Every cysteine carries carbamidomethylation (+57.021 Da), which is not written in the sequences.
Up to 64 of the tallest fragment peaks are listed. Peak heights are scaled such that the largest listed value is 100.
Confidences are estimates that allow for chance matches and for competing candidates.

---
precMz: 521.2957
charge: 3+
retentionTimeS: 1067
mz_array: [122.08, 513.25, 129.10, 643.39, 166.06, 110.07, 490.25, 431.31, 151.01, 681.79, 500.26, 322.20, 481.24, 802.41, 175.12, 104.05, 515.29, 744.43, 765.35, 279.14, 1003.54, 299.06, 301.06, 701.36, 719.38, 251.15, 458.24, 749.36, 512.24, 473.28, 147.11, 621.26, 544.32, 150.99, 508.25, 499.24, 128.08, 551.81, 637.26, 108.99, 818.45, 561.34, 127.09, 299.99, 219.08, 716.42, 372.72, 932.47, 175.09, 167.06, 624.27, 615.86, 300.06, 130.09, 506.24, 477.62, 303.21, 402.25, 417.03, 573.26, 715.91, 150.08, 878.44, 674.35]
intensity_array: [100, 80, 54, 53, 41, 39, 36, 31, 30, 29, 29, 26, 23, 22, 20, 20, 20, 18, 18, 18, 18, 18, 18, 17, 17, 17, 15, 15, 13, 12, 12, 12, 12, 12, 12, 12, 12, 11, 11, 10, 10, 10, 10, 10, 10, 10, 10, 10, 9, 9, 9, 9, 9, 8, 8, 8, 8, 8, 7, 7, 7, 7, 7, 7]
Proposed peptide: MSLKGTTVTPDKRK (prob. 0.99)
Formula: C66H120N20O21S
Calculated mass: 1560.8658 Da
Neutral mass: 1560.865 Da
Residues whose order the peaks leave open: G5-T7, P10-D11
Annotated peaks: 104.05 imm(M); 129.10 y1-H2O; 130.09 y1-NH3; 147.11 y1; 219.08 b2; 303.21 y2; 322.20 y5²⁺; 372.72 y6²⁺; 431.31 y3; 477.62 y13³⁺; 500.26 b5-NH3; 515.29 precursor-H2O³⁺; 551.81 y10²⁺; 615.86 y11²⁺; 643.39 y5; 701.36 b7-H2O; 715.91 y13²⁺; 719.38 b7; 744.43 y6; 818.45 b8

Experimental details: The sample was prepared from Homo sapiens. Sample conditions: run type: fraction series; material: ureter tissue; clinical group: healthy; extract: whole tissue protein extract, OFFGel isoelectric focusing prefractionation, tryptic digest; method: Q Exactive, 120 min reversed-phase gradient, DDA; fraction: OFFGel fraction 3. Digest: trypsin. Fragmentation type: HCD.